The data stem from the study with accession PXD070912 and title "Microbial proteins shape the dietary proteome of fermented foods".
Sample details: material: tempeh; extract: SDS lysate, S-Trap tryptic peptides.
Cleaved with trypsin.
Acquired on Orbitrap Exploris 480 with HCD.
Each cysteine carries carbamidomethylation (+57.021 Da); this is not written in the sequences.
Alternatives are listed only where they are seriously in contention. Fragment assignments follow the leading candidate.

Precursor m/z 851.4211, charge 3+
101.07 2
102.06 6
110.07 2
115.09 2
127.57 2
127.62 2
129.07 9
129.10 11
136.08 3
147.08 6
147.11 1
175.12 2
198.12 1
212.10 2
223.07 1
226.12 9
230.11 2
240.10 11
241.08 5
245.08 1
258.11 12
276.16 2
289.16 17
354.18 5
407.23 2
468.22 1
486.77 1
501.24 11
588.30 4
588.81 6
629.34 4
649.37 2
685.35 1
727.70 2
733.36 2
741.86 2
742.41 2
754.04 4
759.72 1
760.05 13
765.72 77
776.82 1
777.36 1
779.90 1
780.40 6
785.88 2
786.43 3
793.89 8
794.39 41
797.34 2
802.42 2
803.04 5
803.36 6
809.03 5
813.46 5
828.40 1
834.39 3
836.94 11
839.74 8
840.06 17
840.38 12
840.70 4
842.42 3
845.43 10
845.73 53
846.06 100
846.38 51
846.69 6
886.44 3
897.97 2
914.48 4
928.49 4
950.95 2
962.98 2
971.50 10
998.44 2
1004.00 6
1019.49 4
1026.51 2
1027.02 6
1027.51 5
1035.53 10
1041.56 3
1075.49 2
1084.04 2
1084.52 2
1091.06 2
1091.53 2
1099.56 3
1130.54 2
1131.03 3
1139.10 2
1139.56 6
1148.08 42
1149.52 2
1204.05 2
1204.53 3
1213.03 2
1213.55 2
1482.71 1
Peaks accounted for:
175.12 → y1
289.16 → y2
501.24 → y4
629.34 → y5
813.46 → y7
407.23 → y7^2+
928.49 → y8
1041.56 → y9
649.37 → y11^2+
914.48 → y15^2+
971.50 → y16^2+
1035.53 → y17^2+
1099.56 → y18^2+
1148.08 → y19^2+
765.72 → y19^3+
258.11 → b2
1026.51 → b17^2+
962.98 → y16-17^2+
1027.02 → y17-17^2+
1139.56 → y19-17^2+
240.10 → b2-18
241.08 → b2-17
102.06 → a1
230.11 → a2
845.43 → precursor-18^3+
354.18 → internal QPQ
468.22 → internal PQQN
101.07 → imm Q
Match: EQPQQNECQIQKLN[Deamidated]ALKPDNR (prob. 99%)
Calculated mass: 2551.2449 Da
Matched intensity: 35%
Backbone bonds with an ion: 13 of 20
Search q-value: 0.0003
Observed mass: 2551.241 Da
Order not fixed by the main ion series: E1-Q2, E7-I10, Q11-K12, A15-L16, P18-D19